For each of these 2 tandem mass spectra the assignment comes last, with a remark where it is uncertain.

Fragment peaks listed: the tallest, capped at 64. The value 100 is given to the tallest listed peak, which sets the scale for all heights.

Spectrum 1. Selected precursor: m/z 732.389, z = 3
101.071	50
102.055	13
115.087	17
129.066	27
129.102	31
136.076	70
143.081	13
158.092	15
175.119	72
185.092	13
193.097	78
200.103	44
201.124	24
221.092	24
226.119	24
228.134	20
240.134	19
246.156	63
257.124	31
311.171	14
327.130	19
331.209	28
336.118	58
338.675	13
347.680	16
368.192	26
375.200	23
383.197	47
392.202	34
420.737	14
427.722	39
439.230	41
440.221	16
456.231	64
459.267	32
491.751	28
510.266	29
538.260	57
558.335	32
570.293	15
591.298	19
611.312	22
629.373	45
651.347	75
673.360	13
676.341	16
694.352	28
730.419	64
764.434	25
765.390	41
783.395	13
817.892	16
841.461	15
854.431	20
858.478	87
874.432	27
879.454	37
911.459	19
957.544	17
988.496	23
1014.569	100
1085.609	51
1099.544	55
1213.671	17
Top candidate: (cam)-APAAAATTAAGAQAGVQTAVQGVR
Assignment confidence: very low
Fragment assignments:
1014.57	y10
858.48	y8
175.12	y1
730.42	y7
1085.61	y11
101.07	a1
629.37	y6
200.10	internal-AQ
765.39	b9-H2O
439.23	b5
459.27	y4
558.34	y5
257.12	internal-GAQ
510.27	b6
694.35	b8-H2O
331.21	y3
129.07	b1
368.19	b4
226.12	b2
611.31	b7
228.13	internal-VQ
854.43	b10
911.46	b11
240.13	internal-PAA
957.54	y9
1213.67	y12
115.09	internal-AA-CO
158.09	y1-NH3
311.17	internal-PAAA
420.74	y8-H2O(2+)
783.40	b9
143.08	internal-AA

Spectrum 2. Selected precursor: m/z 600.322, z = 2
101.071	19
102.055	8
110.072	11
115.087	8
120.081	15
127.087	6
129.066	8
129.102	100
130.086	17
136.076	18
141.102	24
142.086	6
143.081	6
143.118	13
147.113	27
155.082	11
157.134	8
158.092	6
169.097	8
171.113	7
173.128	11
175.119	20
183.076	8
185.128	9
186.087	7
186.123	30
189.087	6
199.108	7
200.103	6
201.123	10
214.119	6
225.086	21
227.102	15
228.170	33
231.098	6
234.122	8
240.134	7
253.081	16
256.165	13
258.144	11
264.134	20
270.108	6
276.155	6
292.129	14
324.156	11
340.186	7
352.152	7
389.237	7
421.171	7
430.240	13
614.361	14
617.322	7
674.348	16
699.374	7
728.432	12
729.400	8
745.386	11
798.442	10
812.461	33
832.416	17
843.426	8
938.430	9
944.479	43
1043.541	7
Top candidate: (cam)-VVTNDALPASR
Assignment confidence: moderate
Fragment assignments:
129.10	a1
944.48	y9
228.17	a2
175.12	y1
614.36	y6
430.24	y4
256.17	b2
843.43	y8
1043.54	y10
158.09	y1-NH3

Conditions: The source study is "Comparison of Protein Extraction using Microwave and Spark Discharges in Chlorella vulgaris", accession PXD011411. The sample analysed here came from Chlorella vulgaris. Sample details: material: whole cells; treatment: spark discharge; extract: pellet; time: directly processed. Proteolysis was carried out with trypsin. Precursors were fragmented using HCD; instrument: Q Exactive.